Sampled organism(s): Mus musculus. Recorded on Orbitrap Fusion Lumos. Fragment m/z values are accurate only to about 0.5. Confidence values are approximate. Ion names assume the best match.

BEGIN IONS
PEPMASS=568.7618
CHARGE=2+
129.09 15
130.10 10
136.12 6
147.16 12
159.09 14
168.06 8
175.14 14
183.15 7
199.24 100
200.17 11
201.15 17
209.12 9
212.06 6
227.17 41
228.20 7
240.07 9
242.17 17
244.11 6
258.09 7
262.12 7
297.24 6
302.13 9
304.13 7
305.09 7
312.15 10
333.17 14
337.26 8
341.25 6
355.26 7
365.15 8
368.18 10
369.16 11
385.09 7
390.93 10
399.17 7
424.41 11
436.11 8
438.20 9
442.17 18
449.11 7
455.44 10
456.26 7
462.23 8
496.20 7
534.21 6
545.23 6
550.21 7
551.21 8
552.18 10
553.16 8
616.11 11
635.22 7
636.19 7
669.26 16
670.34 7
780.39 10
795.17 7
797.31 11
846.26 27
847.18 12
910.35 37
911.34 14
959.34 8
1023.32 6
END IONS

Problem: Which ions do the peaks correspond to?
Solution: 147.16 [y1]; 262.12 [y2]; 333.17 [y3]; 462.23 [y4]; 910.35 [y8]; 1023.32 [y9]; 227.17 [b2]; 129.09 [y1-18]; 244.11 [y2-18]; 209.12 [b2-18]; 199.24 [a2]; 911.34 [y8+i]

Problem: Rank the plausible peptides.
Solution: {"LLDDAM[Oxidation]EADK": 0.99}

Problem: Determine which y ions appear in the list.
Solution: y1, y2, y3, y4, y8 and y9.